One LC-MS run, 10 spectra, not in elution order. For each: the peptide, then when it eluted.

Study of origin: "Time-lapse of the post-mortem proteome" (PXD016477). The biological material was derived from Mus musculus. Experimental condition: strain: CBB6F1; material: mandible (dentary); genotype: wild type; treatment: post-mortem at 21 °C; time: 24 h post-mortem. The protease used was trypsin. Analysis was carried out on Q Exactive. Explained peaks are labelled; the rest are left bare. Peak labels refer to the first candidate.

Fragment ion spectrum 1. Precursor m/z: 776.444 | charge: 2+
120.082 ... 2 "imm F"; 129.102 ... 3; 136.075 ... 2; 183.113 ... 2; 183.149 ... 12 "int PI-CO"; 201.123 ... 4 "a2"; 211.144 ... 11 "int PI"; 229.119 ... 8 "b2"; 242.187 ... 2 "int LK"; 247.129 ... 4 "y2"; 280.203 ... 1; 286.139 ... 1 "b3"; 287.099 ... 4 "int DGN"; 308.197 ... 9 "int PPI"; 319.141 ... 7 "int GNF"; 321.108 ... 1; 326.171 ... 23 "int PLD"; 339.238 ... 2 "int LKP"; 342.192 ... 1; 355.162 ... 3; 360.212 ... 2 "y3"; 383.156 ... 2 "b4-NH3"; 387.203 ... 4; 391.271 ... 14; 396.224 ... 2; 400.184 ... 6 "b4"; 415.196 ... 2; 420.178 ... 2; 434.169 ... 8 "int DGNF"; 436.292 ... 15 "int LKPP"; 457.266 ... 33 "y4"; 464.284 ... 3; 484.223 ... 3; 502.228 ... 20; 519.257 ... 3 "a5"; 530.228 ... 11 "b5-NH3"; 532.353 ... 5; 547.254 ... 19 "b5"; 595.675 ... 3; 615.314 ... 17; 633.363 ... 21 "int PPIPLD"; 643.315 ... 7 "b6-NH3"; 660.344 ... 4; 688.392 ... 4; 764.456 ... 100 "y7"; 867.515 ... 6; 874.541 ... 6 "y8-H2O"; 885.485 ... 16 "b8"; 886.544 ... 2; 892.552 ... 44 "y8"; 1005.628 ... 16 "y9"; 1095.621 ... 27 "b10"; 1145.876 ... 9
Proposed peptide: LDGNFLKPPIPLDL (prob. 0.99)
tR = 118.0 min

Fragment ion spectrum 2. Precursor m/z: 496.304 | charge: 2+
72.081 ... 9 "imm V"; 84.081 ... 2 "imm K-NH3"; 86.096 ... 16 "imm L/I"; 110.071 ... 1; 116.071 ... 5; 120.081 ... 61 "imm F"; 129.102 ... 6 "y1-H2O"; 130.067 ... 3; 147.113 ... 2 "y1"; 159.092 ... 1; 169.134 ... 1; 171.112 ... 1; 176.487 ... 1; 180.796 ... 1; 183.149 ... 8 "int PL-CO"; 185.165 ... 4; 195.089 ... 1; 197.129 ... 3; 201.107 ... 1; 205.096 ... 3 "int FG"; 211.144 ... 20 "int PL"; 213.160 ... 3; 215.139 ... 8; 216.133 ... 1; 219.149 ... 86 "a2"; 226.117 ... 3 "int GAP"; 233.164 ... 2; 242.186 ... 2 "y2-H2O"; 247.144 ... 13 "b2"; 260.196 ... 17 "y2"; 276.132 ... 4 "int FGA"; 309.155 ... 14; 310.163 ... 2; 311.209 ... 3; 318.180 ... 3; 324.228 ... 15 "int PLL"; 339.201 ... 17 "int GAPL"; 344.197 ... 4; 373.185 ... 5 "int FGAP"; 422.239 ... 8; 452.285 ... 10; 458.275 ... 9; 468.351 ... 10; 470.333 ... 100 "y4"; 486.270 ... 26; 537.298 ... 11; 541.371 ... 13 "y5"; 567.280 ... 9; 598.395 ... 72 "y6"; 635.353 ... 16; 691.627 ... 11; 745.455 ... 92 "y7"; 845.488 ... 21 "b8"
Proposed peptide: FVFGAPLLK (prob. 0.99)
tR = 95.6 min

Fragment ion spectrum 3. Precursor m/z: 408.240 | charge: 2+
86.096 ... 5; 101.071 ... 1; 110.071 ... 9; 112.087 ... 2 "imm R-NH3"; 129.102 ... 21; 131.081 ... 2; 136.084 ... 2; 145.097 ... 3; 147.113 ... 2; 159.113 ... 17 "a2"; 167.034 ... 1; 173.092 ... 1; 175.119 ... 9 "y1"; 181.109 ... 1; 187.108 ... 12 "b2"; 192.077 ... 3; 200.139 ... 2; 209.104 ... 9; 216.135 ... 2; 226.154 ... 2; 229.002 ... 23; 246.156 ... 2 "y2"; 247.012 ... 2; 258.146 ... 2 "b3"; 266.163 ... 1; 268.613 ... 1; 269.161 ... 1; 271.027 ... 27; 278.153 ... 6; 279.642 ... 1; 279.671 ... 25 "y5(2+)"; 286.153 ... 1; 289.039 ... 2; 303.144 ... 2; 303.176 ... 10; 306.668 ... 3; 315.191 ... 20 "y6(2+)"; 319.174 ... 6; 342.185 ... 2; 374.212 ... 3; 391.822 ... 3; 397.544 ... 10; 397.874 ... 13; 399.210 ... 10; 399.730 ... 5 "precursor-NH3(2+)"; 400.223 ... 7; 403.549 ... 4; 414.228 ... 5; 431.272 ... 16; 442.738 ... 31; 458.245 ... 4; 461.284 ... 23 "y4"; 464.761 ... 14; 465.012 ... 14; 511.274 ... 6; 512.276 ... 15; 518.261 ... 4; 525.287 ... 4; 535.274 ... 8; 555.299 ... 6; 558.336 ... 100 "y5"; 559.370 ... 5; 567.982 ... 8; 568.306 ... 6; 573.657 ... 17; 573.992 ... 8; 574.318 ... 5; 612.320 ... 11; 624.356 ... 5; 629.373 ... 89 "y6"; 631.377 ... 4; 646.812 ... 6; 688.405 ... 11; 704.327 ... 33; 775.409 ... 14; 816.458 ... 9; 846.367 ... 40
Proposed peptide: SVAPSKAR (prob. 0.95)
tR = 22.1 min

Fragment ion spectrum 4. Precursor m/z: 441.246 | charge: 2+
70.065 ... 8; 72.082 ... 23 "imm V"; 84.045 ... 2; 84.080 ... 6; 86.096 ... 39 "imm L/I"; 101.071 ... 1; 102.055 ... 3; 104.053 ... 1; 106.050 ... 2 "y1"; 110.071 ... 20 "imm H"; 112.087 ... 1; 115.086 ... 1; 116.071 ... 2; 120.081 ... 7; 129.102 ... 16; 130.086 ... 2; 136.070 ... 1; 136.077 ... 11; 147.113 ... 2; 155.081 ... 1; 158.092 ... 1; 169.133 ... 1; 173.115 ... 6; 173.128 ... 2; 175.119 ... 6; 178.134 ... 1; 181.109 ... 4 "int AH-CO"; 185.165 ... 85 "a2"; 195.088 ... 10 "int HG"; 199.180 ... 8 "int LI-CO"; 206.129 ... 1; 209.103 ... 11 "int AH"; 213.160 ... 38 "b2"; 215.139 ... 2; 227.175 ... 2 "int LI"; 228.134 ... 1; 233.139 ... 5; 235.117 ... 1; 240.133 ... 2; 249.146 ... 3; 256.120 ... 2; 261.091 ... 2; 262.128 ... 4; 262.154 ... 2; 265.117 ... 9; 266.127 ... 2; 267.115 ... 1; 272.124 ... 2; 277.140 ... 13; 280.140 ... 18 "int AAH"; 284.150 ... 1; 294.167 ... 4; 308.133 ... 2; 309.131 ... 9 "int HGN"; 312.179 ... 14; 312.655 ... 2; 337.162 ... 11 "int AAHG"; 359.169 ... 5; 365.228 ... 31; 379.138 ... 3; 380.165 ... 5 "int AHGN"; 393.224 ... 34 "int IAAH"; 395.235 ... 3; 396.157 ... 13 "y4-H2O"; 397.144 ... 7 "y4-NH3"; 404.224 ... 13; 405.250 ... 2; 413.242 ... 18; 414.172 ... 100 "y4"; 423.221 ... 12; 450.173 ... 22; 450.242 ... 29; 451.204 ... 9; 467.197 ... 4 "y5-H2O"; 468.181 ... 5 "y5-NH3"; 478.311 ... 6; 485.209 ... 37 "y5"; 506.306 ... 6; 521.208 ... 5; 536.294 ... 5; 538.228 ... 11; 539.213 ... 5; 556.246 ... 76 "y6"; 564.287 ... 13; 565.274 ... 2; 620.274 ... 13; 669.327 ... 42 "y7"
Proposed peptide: VLIAAHGNS (prob. 0.99)
tR = 41.8 min

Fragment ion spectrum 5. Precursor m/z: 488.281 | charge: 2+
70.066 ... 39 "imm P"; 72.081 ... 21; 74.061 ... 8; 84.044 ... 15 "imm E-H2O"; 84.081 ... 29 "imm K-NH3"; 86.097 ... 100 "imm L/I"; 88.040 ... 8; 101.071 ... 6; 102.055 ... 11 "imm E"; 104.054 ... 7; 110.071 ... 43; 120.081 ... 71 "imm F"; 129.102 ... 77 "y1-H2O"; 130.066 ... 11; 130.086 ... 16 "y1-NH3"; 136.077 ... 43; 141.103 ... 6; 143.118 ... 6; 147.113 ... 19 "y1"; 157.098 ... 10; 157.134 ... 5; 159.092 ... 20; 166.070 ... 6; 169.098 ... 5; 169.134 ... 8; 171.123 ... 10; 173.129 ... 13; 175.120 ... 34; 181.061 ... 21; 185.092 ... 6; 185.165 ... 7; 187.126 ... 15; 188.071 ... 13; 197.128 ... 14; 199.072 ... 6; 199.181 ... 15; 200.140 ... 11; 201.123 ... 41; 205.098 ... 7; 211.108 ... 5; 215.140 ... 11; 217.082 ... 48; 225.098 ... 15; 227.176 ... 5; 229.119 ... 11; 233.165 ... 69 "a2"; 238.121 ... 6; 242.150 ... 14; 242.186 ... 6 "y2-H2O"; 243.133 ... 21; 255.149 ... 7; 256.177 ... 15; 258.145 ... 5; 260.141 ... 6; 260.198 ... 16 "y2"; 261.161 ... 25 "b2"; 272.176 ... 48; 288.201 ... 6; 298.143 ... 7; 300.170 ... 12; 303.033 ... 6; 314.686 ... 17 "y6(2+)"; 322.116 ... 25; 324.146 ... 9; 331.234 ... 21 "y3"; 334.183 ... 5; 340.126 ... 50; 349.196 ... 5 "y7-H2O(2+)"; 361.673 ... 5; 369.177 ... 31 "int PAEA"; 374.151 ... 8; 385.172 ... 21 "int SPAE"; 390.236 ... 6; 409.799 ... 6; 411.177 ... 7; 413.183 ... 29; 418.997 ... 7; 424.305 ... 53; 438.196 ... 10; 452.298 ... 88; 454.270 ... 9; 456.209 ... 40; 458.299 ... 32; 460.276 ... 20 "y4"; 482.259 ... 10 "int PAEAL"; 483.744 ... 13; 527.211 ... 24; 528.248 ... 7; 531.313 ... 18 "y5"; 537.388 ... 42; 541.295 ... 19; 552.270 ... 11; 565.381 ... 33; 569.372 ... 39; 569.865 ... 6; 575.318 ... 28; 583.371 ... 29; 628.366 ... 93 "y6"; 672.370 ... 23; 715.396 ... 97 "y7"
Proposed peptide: LFSPAEALK (prob. 0.99)
tR = 72.9 min

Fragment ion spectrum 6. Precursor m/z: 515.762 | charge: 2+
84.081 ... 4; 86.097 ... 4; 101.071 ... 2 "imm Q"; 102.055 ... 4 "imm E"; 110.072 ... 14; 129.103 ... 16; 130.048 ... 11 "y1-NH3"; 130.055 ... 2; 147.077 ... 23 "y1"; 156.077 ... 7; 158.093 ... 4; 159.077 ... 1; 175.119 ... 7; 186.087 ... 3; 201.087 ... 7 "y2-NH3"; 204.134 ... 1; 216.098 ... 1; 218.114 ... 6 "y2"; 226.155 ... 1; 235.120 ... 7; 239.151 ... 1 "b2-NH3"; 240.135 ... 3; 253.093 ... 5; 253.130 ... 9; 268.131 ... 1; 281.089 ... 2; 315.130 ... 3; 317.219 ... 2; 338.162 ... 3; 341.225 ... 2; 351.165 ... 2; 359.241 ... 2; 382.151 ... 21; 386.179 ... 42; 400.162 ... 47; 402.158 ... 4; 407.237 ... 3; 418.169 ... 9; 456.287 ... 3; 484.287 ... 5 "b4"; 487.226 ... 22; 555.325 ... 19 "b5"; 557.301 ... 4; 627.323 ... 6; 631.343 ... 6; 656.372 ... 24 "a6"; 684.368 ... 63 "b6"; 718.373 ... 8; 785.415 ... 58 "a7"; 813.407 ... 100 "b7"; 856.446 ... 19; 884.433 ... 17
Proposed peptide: VREVAEEAQ (prob. 0.99)
tR = 32.9 min

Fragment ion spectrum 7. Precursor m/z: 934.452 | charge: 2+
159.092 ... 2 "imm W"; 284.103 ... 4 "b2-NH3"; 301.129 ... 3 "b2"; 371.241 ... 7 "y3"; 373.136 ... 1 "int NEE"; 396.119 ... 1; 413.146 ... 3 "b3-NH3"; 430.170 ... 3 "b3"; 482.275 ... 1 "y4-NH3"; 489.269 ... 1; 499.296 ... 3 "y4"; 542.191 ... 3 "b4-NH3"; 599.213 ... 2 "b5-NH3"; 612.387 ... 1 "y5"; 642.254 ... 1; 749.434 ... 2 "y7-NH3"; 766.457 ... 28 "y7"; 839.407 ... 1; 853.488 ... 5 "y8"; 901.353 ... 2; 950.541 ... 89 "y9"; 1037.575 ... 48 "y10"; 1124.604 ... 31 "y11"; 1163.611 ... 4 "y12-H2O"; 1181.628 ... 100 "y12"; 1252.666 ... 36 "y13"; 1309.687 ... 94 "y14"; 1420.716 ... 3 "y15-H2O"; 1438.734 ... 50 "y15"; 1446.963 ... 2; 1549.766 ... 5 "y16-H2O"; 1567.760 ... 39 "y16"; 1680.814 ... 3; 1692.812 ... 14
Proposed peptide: WNEEGAGSSPSPGLQPVR (prob. 0.99)
tR = 62.5 min

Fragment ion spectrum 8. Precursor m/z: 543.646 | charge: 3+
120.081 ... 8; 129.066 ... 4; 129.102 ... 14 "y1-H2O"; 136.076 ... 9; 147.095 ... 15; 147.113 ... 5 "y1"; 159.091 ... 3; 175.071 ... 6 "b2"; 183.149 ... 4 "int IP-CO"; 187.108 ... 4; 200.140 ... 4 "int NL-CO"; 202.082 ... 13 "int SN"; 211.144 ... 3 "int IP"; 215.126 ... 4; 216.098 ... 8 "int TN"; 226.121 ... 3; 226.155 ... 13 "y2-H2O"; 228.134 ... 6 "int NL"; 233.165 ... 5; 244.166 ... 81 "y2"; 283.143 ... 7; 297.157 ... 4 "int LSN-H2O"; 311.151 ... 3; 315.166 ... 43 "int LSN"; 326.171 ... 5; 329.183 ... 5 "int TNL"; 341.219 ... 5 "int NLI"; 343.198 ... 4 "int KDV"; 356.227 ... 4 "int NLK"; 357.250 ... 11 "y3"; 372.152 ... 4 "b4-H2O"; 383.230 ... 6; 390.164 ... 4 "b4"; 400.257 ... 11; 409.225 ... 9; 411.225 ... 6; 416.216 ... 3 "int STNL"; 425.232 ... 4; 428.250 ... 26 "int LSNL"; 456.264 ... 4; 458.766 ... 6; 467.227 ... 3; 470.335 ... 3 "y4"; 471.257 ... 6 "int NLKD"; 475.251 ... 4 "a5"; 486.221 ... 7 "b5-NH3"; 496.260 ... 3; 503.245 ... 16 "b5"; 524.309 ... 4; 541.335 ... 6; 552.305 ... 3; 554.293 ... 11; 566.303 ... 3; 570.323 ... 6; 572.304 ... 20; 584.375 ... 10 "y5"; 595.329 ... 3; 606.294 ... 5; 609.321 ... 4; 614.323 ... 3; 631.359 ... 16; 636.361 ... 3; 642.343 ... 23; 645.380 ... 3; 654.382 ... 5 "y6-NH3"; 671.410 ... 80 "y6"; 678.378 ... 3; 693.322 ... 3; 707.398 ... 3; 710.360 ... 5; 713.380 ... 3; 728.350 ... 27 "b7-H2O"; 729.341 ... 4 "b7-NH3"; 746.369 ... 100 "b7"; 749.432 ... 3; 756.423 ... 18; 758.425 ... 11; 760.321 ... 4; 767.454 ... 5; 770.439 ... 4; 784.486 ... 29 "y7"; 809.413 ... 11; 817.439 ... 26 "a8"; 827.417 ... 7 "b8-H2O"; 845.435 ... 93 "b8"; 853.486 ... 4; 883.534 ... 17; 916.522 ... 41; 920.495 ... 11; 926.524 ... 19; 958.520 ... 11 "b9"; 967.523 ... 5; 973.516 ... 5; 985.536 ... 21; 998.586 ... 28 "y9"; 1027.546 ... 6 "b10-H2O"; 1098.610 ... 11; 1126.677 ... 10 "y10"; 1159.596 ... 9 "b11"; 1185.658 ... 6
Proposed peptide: SSTNLKDVLSNLIPK (prob. 0.99)
tR = 103.2 min

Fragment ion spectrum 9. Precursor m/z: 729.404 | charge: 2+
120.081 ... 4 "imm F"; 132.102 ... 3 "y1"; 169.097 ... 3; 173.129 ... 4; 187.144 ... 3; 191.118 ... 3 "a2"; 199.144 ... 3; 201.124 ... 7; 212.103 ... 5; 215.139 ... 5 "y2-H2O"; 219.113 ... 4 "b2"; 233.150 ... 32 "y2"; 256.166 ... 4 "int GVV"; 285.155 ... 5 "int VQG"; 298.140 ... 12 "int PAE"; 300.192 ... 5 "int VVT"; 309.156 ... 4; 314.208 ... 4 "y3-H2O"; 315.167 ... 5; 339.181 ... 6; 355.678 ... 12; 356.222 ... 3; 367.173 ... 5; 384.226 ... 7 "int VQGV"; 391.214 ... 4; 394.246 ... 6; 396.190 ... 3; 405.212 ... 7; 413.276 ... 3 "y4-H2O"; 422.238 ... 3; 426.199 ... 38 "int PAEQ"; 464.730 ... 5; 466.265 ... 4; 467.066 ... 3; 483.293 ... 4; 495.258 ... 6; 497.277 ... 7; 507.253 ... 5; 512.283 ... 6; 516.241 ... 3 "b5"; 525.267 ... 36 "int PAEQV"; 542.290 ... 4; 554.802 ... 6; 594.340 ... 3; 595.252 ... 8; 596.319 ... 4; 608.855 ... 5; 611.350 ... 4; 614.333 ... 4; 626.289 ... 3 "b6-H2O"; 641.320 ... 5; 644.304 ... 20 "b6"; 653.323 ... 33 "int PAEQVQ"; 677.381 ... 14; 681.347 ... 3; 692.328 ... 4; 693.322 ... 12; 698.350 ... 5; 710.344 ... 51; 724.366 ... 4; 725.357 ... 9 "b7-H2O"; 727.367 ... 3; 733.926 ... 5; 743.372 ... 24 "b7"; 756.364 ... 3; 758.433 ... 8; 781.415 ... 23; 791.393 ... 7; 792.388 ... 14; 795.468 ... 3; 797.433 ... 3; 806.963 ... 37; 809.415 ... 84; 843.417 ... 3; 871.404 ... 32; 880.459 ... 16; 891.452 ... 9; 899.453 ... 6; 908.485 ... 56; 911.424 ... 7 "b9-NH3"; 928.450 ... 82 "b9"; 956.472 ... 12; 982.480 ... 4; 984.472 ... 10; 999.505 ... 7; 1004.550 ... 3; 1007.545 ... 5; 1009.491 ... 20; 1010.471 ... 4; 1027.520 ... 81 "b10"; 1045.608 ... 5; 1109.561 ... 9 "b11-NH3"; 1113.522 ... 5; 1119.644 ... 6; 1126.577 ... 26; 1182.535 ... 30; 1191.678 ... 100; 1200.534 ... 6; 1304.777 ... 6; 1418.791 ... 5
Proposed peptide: FAPAEQVQGVVVTL (prob. 0.99)
tR = 102.1 min

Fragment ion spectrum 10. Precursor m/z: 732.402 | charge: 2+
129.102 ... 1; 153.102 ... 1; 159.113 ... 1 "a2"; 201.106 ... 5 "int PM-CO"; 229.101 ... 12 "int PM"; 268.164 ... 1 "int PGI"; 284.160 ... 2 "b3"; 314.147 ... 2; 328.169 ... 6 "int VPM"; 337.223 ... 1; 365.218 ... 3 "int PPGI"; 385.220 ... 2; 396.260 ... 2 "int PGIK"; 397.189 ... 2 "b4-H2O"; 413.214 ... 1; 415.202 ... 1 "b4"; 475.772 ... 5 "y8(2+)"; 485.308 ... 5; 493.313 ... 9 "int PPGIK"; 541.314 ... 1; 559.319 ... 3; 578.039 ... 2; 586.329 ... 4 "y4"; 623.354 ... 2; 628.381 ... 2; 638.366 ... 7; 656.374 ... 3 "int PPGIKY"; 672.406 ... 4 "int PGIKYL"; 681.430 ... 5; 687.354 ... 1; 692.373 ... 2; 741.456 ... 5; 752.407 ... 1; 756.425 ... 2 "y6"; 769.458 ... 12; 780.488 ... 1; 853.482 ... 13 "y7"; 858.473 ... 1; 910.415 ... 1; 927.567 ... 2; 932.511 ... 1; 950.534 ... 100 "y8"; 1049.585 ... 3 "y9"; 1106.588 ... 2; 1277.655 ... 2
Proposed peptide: SVPMVPPGIKYLY (prob. 0.99)
tR = 98.9 min